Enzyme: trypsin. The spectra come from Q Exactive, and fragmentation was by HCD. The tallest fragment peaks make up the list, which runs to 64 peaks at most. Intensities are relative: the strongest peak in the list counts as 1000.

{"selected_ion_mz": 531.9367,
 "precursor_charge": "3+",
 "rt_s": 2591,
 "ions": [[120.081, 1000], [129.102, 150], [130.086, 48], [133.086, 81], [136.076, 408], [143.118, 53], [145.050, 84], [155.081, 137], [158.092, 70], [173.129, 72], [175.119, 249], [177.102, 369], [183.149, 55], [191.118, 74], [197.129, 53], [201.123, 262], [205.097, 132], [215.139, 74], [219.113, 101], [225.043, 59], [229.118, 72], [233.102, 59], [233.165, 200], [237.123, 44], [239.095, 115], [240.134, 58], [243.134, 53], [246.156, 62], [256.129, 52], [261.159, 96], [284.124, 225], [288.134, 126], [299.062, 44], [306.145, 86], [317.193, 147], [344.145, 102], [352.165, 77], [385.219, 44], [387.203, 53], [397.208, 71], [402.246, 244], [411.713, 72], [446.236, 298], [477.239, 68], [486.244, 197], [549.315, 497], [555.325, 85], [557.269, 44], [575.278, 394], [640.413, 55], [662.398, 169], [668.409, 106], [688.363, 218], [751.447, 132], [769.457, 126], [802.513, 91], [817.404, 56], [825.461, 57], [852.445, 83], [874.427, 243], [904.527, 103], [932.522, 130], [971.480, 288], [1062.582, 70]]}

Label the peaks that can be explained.
y1 +R 175.119, y2 +A 246.156, y3 +A 317.193, y4 +E 446.236, y5 +E 575.278, y6 +L 688.363, y7 +E 817.404, y8 +G 874.427, y9 +P 971.480, y9++ 486.244, b2 +GF 205.097, b3 +F 352.165, y1-NH3 158.092, y5-H2O 557.269, y9-H2O++ 477.239, a2 177.102, internal PG 155.081, internal SI-CO 173.129, internal FA-CO 191.118, internal SI 201.123, internal EL-CO 215.139, internal FA 219.113, internal EL 243.134, internal PGE 284.124, internal FAS-H2O 288.134, internal FAS 306.145, internal IPGE 397.208, imm F 120.081

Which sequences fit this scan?
GFFASIPGELEEAAR [0.99]

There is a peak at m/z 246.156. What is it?
Ion: y2. m/z: 246.156. Corresponds to the last 2 residues (AR), charge 1+.

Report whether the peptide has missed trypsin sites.
The peptide contains none.